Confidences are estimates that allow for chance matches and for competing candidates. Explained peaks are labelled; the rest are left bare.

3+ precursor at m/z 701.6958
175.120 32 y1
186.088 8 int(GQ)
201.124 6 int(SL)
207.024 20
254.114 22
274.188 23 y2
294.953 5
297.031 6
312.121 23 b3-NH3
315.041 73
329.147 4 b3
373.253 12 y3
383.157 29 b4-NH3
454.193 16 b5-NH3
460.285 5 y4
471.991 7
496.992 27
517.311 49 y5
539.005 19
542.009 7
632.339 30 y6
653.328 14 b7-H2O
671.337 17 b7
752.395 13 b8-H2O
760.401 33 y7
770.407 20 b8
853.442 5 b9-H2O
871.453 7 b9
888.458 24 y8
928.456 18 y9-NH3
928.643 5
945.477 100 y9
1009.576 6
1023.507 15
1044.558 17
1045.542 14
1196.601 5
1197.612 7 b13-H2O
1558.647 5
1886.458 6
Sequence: QEAAASLVTSTVGQQN[Deamidated]GSVVR, very strong, 99%
Mods: deamidation on N16; Mass error: +2.5 ppm; Order not shown by the fragments: Q1-A3, A4-L7, S10-V12

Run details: The sample is from Homo sapiens. Protein cleavage by trypsin. Fragmentation by HCD.